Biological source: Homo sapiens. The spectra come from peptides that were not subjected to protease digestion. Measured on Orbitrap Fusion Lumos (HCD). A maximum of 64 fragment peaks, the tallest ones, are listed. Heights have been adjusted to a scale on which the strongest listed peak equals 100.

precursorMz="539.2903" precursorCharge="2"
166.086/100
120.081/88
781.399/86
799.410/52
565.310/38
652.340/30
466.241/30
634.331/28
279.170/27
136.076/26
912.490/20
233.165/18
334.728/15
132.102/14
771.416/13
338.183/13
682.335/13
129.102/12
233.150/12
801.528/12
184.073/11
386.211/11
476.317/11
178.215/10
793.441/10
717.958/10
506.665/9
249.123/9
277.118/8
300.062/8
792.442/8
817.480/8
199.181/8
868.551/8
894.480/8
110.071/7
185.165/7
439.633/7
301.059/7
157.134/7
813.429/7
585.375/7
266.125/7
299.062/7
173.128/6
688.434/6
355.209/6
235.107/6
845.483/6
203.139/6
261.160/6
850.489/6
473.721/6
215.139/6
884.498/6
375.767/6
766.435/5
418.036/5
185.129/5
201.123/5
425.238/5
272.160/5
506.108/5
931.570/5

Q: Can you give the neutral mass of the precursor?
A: With 1.00728 as the proton mass, (m/z − 1.00728) × 2 = 1076.566 Da.

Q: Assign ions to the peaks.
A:
110.071 → Imm-H
120.081 → Imm-F
166.086 → y1+
173.128 → a2+
201.123 → b2+
235.107 → internal-SF
261.160 → y2-H2O+
266.125 → internal-HQ
279.170 → y2+
338.183 → b3+
466.241 → b4+
565.310 → b5+
634.331 → b6-H2O+
652.340 → b6+
771.416 → a7+
781.399 → b7-H2O+
799.410 → b7+
884.498 → a8+
894.480 → b8-H2O+
912.490 → b8+

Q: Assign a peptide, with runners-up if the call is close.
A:
1) SLHQVSFLF [very strong, 99%]

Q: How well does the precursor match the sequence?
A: The calculated m/z comes out at 539.2900, for an error of +0.5 ppm.